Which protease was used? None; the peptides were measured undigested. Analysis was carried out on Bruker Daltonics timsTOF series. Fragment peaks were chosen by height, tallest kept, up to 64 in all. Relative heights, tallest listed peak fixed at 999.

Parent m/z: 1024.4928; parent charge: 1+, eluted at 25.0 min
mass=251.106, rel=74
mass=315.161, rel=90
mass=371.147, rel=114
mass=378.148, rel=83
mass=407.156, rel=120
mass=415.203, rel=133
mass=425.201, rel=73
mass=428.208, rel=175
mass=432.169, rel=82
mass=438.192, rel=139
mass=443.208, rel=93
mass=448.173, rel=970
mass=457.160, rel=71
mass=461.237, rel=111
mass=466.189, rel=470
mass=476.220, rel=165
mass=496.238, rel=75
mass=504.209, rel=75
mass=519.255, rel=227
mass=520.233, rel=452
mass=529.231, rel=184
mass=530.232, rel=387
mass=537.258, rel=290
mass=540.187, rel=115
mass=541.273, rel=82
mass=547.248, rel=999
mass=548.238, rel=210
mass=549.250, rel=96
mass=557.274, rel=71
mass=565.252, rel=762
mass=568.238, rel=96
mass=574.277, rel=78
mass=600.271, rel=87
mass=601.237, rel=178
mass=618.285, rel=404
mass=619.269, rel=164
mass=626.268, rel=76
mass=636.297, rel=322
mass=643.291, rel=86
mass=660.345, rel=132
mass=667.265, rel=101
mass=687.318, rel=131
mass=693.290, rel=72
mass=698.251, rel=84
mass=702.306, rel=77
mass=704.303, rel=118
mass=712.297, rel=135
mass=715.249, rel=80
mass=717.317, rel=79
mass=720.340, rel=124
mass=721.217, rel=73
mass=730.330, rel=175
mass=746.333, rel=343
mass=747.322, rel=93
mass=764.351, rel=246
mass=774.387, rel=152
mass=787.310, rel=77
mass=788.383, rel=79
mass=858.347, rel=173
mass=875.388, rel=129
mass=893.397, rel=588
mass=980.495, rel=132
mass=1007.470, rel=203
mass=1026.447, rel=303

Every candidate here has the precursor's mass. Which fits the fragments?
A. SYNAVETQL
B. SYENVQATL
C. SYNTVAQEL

Option C: SYNTVAQEL. The matched b and y ions number 4 for A, 3 for B and 8 for C.

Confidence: 0.99
Peak identities:
547.248 → b5-18
448.173 → b4-18
565.252 → b5
893.397 → b8
466.189 → b4
618.285 → b6-18
746.333 → b7-18
636.297 → b6
537.258 → a5
764.351 → b7
548.238 → b5-17
1007.470 → p-17
428.208 → internal VAQE
619.269 → b6-17
774.387 → y7
438.192 → a4
660.345 → y6
875.388 → b8-18
549.250 → b5-17 isotope
747.322 → b7-17
443.208 → y4-17
315.161 → internal NTV
541.273 → y5-18
251.106 → b2